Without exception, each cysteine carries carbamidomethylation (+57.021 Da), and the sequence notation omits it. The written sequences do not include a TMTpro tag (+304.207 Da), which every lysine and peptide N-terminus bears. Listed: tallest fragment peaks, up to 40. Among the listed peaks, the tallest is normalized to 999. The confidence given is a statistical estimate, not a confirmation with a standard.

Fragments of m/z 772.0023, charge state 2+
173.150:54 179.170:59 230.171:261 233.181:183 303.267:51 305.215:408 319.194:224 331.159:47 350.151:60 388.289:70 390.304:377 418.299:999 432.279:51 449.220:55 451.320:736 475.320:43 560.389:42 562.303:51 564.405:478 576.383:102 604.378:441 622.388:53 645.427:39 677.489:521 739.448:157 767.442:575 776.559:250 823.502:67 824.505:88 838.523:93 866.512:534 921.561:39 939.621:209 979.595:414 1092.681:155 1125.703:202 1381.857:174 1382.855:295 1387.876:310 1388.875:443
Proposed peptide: LWYVLLK (99%)
Mods: only the fixed ones
Chemical formula: C65[13C]14H125N11[15N]4O15
Theoretical neutral mass: 1541.9831 Da
Error: +4.5 ppm
Matched intensity: 71%
Protein: Large ribosomal subunit protein uL29m (MRPL47, Q9HD33)
Location: 101-107
Precursor neutral mass: 1541.990 Da
Identified fragments:
305.22 whole tag
350.15 internal WY
390.30 a1
418.30 b1
449.22 internal WYV
451.32 y1
562.30 internal WYVL
564.41 y2
576.38 a2
604.38 b2
677.49 y3
739.45 a3
767.44 b3
776.56 y4
866.51 b4
939.62 y5
979.60 b5
1092.68 b6
1125.70 y6

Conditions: Biological source: Homo sapiens. The sample: material: cells; health: childhood B cell precursor acute lymphoblastic leukemia; extract: soluble protein after heat treatment; fraction: 56. Protein cleavage by trypsin. The spectra come from Q Exactive HF, and fragmentation was by HCD.